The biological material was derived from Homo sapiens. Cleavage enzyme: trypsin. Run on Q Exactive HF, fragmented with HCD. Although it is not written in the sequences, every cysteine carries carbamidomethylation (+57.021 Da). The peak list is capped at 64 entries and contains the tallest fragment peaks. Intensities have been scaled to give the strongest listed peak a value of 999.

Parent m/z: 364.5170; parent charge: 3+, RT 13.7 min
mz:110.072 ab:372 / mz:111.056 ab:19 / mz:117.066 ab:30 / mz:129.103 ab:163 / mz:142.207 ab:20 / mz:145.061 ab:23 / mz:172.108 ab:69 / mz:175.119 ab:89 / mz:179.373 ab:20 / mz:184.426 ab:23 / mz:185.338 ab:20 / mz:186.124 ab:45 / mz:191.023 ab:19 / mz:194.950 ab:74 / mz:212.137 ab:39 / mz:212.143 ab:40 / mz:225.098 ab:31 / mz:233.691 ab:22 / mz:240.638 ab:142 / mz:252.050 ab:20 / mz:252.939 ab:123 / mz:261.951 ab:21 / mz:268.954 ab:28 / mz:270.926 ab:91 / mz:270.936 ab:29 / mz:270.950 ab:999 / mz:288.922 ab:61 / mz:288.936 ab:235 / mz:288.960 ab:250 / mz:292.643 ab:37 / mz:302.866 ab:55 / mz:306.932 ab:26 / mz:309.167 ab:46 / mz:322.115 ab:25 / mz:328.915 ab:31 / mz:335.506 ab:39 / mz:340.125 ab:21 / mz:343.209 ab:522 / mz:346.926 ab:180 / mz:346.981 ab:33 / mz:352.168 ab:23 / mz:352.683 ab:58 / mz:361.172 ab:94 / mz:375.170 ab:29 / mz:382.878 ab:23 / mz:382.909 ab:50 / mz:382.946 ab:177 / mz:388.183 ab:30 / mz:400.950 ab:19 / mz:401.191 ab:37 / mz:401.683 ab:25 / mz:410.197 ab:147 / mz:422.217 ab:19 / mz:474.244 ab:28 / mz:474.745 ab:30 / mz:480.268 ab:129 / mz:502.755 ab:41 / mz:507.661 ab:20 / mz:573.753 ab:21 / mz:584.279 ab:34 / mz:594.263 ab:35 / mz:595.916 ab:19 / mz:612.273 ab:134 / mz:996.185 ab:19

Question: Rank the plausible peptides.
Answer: SGKDSHHPAR - 99%

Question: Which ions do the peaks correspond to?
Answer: 175.12 -> y1, 343.21 -> y3, 172.11 -> y3++, 480.27 -> y4, 240.64 -> y4++, 309.17 -> y5++, 352.68 -> y6++, 410.20 -> y7++, 474.24 -> y8++, 502.76 -> y9++, 335.51 -> y9+++, 145.06 -> b2, 388.18 -> b4, 612.27 -> b6, 375.17 -> b7++, 401.19 -> y7-H2O++, 401.68 -> y7-NH3++, 594.26 -> b6-H2O, 117.07 -> a2, 584.28 -> a6, 322.12 -> int. DSH-H2O, 340.13 -> int. DSH, 110.07 -> H immonium, 474.75 -> y8++ isotope